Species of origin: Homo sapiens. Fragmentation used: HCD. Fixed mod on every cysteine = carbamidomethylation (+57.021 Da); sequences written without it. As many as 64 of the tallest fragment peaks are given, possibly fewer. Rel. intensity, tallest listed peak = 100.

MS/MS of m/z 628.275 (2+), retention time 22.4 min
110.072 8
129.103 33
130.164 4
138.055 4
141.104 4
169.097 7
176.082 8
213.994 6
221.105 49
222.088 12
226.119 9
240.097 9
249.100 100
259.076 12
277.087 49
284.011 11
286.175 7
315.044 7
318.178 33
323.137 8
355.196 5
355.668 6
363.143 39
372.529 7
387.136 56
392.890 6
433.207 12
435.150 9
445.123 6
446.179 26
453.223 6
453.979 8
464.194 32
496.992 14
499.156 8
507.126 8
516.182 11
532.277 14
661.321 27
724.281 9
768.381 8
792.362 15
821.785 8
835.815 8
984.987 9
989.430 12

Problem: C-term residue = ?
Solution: Lysine, i.e. K.

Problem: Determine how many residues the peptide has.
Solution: Number of residues: 11.

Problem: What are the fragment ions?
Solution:
b2: 249.100
a2: 221.105
b3: 363.143
y1-H2O: 129.103
y3: 318.178
b4: 464.194
y6: 661.321
b4-H2O: 446.179
y7: 792.362
y5: 532.277
y4: 433.207
b6: 724.281
immonium H: 110.072

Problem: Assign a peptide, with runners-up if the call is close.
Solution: (pyro)-QHNTMEVDGNK - near certain, 99%

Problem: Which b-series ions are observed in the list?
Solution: b2, b3, b4 and b6.

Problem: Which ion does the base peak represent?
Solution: The signal at m/z 249.100 is annotated b2: the first 2 residues (QH), charge 1+.

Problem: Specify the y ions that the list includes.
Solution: y3, y4, y5, y6 and y7.